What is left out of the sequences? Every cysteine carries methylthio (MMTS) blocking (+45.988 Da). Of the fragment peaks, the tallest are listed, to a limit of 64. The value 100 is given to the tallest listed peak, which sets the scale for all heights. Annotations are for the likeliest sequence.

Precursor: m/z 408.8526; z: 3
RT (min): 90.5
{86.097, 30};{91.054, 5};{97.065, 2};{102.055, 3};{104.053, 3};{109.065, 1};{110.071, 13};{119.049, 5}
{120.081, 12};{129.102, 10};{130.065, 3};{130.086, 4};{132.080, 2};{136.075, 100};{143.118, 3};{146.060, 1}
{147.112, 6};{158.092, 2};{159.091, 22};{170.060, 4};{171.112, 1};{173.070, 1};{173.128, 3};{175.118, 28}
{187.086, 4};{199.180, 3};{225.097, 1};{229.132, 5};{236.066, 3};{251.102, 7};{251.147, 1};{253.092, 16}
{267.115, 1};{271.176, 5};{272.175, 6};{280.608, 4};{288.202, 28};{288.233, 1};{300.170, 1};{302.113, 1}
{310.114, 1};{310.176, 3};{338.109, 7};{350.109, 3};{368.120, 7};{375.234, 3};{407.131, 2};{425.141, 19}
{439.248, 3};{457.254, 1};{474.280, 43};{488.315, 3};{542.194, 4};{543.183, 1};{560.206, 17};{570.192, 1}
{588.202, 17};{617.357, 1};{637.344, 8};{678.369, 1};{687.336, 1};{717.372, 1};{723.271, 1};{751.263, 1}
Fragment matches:
m/z 175.118: y1
m/z 288.202: y2
m/z 474.280: y3
m/z 637.344: y4
m/z 253.092: b2
m/z 368.120: b3
m/z 425.141: b4
m/z 588.202: b5
m/z 751.263: b6
m/z 158.092: y1-NH3
m/z 271.176: y2-NH3
m/z 457.254: y3-NH3
m/z 229.132: y3-NH3++
m/z 350.109: b3-H2O
m/z 407.131: b4-H2O
m/z 570.192: b5-H2O
m/z 225.097: a2
m/z 560.206: a5
m/z 723.271: a6
m/z 272.175: internal-WI-CO
m/z 300.170: internal-WI
m/z 310.114: internal-HDG
m/z 86.097: immonium L/I
m/z 110.071: immonium H
m/z 136.075: immonium Y
m/z 159.091: immonium W
Proposed peptide: DHDGYYWIR
Est. probability: 0.99
Modifications: none
Elemental formula: C57H73N15O16
Calculated monoisotopic mass: 1223.5360 Da
Precursor mass error: -0.0 ppm
Share of listed intensity explained: 75%

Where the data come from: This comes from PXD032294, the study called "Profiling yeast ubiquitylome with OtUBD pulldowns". The sample under study is from Saccharomyces cerevisiae. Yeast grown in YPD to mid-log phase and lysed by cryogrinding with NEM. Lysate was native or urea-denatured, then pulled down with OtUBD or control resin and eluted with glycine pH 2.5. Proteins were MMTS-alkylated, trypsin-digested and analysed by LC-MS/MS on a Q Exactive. Sample conditions: material: whole cell lysate, affinity pulldown eluate; medium: YPD; time: mid-exponential phase. The peptides come from proteins digested with trypsin. Instrument: Q Exactive.